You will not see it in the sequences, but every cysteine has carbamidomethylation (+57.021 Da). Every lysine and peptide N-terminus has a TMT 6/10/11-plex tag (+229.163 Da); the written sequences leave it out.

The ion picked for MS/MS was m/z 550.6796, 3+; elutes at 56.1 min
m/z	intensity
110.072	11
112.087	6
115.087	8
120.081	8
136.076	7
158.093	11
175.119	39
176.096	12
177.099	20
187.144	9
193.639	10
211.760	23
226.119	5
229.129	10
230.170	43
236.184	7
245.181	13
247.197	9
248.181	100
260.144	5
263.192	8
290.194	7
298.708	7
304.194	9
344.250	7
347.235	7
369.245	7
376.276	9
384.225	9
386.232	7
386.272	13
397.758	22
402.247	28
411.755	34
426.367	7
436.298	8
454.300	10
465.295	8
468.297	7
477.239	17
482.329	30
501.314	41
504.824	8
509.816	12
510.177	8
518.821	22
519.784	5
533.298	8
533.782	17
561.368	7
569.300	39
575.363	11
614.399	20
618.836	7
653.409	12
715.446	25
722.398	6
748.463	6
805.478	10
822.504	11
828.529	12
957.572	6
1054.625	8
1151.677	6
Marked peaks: y1 +R = 175.12 | y4 +GVA = 402.25 | y5 +V = 501.31 | y6 +I = 614.40 | y7 +T = 715.45 | y8 +L = 828.53 | y9 +E = 957.57 | y10 +P = 1054.63 | y11 +P = 1151.68 | b1 +R = 386.27 | b1²⁺ = 193.64 | b3²⁺ +LP = 298.71 | b4²⁺ +P = 347.24 | b5 +E = 822.50 | b5²⁺ = 411.76 | b6²⁺ +L = 468.30 | b7²⁺ +T = 518.82 | b8²⁺ +I = 575.36 | b10²⁺ +VG = 653.41 | y1-NH3 = 158.09 | y2-NH3 = 229.13 | b2-NH3 = 482.33 | b3-NH3²⁺ = 290.19 | b5-NH3 = 805.48 | b7-H2O²⁺ = 509.82 | immonium R-NH3 = 112.09 | intact tag = 230.17
Candidate: RLPPELTIVGVAR
ID confidence: 99%
PTMs: only the fixed ones
Theoretical neutral mass: 1649.0191 Da
Error: -1.3 ppm
Backbone bonds with an ion: 11 of 12
Protein's organism: Synechococcus elongatus
Precursor neutral mass: 1649.017 Da
Residues whose order the peaks leave open: V11-A12

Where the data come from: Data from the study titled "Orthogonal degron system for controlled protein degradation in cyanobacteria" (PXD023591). The sample material stems from Synechococcus elongatus PCC 7942 = FACHB-805. The protease used was trypsin.